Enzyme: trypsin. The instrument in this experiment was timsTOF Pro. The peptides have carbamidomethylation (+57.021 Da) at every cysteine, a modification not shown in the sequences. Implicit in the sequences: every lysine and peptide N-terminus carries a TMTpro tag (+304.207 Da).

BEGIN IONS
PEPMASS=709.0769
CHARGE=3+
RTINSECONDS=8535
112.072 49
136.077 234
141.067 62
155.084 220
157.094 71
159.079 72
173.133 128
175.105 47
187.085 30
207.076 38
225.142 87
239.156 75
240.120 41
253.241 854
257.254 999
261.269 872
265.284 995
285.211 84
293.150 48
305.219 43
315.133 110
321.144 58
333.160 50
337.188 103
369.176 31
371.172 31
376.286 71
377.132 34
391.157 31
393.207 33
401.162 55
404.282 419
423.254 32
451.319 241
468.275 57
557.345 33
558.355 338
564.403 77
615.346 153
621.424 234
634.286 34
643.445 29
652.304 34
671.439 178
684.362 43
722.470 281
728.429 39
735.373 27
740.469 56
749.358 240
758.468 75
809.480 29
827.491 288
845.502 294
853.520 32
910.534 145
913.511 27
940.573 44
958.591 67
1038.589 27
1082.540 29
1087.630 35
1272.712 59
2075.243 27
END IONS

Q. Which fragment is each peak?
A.
* 451.319 = y1 +K
* 564.403 = y2 +L
* 621.424 = y3 +G
* 722.470 = y4 +T
* 853.520 = y5 +M
* 910.534 = y6 +G
* 1038.589 = y7 +Q
* 404.282 = b1 +V
* 558.355 = b3 +PG
* 671.439 = b4 +I
* 758.468 = b5 +S
* 845.502 = b6 +S
* 958.591 = b7 +I
* 1087.630 = b8 +E
* 1272.712 = b10 +QG
* 740.469 = b5-H2O
* 827.491 = b6-H2O
* 940.573 = b7-H2O
* 376.286 = a1
* 643.445 = a4

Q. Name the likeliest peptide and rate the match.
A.
  VPGISSIEQGMTGLK: 99%
Further peaks fit a co-eluting peptide: YFLQGMGYIPSASMTR (3+), giving b2 615.346, y6 652.304, b3 728.429, y7 749.358, b5 913.511